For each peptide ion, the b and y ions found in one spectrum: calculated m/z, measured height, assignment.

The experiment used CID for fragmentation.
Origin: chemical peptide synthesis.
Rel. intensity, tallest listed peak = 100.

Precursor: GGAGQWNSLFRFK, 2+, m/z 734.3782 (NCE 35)
mz:1353.706 int:1 [y11+]
mz:1321.644 int:23 [b12+]
mz:1282.669 int:6 [y10+]
mz:1225.648 int:6 [y9+]
mz:1174.575 int:48 [b11+]
mz:1097.589 int:100 [y8+]
mz:1018.474 int:7 [b10+]
mz:911.510 int:90 [y7+]
mz:871.406 int:9 [b9+]
mz:797.467 int:59 [y6+]
mz:758.322 int:7 [b8+]
mz:710.435 int:40 [y5+]
mz:705.867 int:10 [y12++]
mz:677.357 int:54 [y11++]
mz:671.290 int:10 [b7+]
mz:661.325 int:20 [b12++]
mz:641.838 int:67 [y10++]
mz:613.327 int:13 [y9++]
mz:597.351 int:71 [y4+]
mz:587.791 int:7 [b11++]
mz:557.247 int:15 [b6+]
mz:549.298 int:11 [y8++]
mz:456.259 int:2 [y7++]
mz:450.282 int:42 [y3+]
mz:399.237 int:1 [y6++]
mz:371.167 int:11 [b5+]
mz:294.181 int:16 [y2+]
mz:243.109 int:5 [b4+]

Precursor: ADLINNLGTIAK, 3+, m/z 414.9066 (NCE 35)
mz:830.473 int:1 [y8+]
mz:754.409 int:1 [b7+]
mz:716.430 int:1 [y7+]
mz:641.325 int:100 [b6+]
mz:602.387 int:4 [y6+]
mz:528.824 int:14 [y10++]
mz:527.282 int:10 [b5+]
mz:489.303 int:90 [y5+]
mz:472.282 int:68 [y9++]
mz:432.282 int:4 [y4+]
mz:413.239 int:1 [b4+]
mz:331.234 int:6 [y3+]
mz:300.155 int:48 [b3+]
mz:245.155 int:4 [y5++]
mz:218.150 int:4 [y2+]
mz:187.071 int:35 [b2+]
mz:166.121 int:1 [y3++]
mz:147.113 int:4 [y1+]

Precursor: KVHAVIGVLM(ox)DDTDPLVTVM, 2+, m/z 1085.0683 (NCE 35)
mz:1941.966 int:2 [y18+]
mz:1819.962 int:3 [b17+]
mz:1804.907 int:21 [y17+]
mz:1733.870 int:1 [y16+]
mz:1720.894 int:3 [b16+]
mz:1634.802 int:8 [y15+]
mz:1607.810 int:1 [b15+]
mz:1521.718 int:16 [y14+]
mz:1510.757 int:51 [b14+]
mz:1464.696 int:2 [y13+]
mz:1395.730 int:4 [b13+]
mz:1365.628 int:24 [y12+]
mz:1294.682 int:7 [b12+]
mz:1252.544 int:7 [y11+]
mz:1179.655 int:6 [b11+]
mz:1105.508 int:1 [y10+]
mz:1064.629 int:6 [b10+]
mz:1010.543 int:97 [b19++]
mz:990.481 int:3 [y9+]
mz:971.487 int:5 [y18++]
mz:961.009 int:48 [b18++]
mz:917.593 int:38 [b9+]
mz:910.485 int:100 [b17++]
mz:875.454 int:5 [y8+]
mz:860.951 int:14 [b16++]
mz:804.509 int:57 [b8+]
mz:804.409 int:57 [b15++]
mz:774.407 int:2 [y7+]
mz:705.441 int:9 [b7+]
mz:698.369 int:4 [b13++]
mz:659.380 int:17 [y6+]
mz:648.419 int:22 [b6+]
mz:590.331 int:1 [b11++]
mz:562.327 int:1 [y5+]
mz:535.335 int:11 [b5+]
mz:449.243 int:2 [y4+]
mz:436.267 int:2 [b4+]
mz:365.230 int:3 [b3+]
mz:350.174 int:1 [y3+]